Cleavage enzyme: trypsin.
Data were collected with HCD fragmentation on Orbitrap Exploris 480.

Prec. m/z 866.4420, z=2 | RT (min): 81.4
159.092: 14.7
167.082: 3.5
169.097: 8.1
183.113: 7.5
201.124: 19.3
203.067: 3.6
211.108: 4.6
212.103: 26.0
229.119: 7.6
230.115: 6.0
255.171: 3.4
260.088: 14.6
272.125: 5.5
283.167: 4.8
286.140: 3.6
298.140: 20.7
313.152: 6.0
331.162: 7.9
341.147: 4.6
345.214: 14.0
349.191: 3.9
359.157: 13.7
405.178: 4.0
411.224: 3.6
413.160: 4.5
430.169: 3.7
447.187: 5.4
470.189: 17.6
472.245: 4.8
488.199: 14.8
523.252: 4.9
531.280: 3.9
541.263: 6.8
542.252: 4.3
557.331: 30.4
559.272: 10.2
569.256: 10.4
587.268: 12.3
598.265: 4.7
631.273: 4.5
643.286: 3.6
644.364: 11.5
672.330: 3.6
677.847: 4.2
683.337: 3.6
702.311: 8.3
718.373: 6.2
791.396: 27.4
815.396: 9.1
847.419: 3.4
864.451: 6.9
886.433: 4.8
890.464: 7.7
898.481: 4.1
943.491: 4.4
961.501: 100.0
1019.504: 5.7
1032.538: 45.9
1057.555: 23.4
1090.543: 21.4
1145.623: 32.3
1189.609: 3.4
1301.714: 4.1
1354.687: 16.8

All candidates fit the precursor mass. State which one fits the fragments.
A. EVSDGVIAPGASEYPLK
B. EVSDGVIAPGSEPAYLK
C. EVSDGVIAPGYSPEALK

The answer is EVSDGVIAPGYSPEALK, option C. Tally of matched b and y ions: 8 for A, 8 for B and 10 for C.

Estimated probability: 0.99
Fragment annotation:
557.331	y5
644.364	y6
864.451	y8
961.501	y9
1032.538	y10
1145.623	y11
1301.714	y13
229.119	b2
488.199	b5
587.268	b6
847.419	y8-NH3
943.491	y9-H2O
472.245	y9-H2O^2+
211.108	b2-H2O
298.140	b3-H2O
470.189	b5-H2O
569.256	b6-H2O
201.124	a2
559.272	a6
169.097	AP internal
203.067	SD internal
260.088	SDG internal
272.125	DGV internal
359.157	VSDG internal
405.178	PGYS internal
411.224	PEAL internal
631.273	PGYSPE internal